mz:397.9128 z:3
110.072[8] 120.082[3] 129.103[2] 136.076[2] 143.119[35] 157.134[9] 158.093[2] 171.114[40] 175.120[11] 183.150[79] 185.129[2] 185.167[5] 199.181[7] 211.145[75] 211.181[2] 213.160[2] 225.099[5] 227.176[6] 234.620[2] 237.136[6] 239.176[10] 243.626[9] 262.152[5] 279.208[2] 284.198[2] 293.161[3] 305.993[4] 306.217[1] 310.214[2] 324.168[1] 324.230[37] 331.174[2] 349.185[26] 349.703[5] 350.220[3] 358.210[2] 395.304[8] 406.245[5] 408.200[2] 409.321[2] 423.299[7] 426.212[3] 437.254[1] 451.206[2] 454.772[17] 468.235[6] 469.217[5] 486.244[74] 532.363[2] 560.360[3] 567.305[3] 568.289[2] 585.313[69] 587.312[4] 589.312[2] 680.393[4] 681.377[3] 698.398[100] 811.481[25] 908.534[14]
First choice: VAIPLLVHSSR
Match probability: 0.99
Alternative assignments: -
Modifications: none | Chemical formula: C54H94N16O14 | Calculated monoisotopic mass: 1190.7135 Da | Protein match: Complement C1q-like protein 4 (C1QL4, Q86Z23)
Fragment ions: 110.072 imm. H | 143.119 a2 | 157.134 int AI-CO | 158.093 y1-NH3 | 171.114 b2 | 175.120 y1 | 183.150 int IP-CO | 185.129 int AI | 185.167 int LV-CO | 199.181 int LL-CO | 211.145 int IP | 213.160 int LV | 225.099 int HS | 227.176 int LL | 234.620 y4-H2O++ | 237.136 int VH | 243.626 y4++ | 262.152 y2 | 284.198 b3 | 293.161 y5++ | 324.168 int VHS | 324.230 int IPL | 331.174 y3-H2O | 349.185 y3 | 349.703 y6++ | 350.220 int LVH | 406.245 y7++ | 423.299 int PLLV | 437.254 int LVHS | 454.772 y8++ | 468.235 y4-H2O | 469.217 y4-NH3 | 486.244 y4 | 560.360 int PLLVH | 567.305 y5-H2O | 568.289 y5-NH3 | 585.313 y5 | 680.393 y6-H2O | 681.377 y6-NH3 | 698.398 y6 | 811.481 y7 | 908.534 y8

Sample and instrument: Source organism: Homo sapiens. Frag. method: HCD.